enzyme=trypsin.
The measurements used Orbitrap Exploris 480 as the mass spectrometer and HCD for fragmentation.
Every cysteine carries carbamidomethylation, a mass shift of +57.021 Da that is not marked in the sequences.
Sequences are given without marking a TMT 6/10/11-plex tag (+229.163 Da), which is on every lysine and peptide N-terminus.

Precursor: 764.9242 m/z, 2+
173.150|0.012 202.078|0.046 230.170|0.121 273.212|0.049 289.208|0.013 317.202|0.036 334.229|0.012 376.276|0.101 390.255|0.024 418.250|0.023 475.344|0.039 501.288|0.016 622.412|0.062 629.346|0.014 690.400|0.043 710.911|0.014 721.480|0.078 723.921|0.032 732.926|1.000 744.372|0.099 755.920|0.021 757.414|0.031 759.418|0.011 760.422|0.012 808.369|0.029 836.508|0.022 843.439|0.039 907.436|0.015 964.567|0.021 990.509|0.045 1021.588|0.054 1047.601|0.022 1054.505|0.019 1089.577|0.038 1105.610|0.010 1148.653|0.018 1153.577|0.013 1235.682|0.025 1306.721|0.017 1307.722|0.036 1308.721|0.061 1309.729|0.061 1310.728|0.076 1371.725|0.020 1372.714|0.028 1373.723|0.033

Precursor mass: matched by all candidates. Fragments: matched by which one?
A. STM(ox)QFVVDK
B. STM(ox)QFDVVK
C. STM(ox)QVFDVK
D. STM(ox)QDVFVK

Option: D; peptide: STM(ox)QDVFVK. How many b and y ions match? 6 for A, 8 for B, 8 for C and 12 for D.

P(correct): 99%
Annotation: 376.276 y1 +K, 475.344 y2 +V, 622.412 y3 +F, 721.480 y4 +V, 836.508 y5 +D, 964.567 y6 +Q, 317.202 b1 +S, 418.250 b2 +T, 808.369 b5 +M(ox)QD, 907.436 b6 +V, 1054.505 b7 +F, 1153.577 b8 +V, 1047.601 y7-CH4SO, 1148.653 y8-CH4SO, 501.288 b3-CH4SO, 629.346 b4-CH4SO, 744.372 b5-CH4SO, 843.439 b6-CH4SO, 990.509 b7-CH4SO, 1089.577 b8-CH4SO, 289.208 a1, 390.255 a2, 732.926 p-CH4SO(2+), 755.920 p-H2O(2+), 230.170 cleaved tag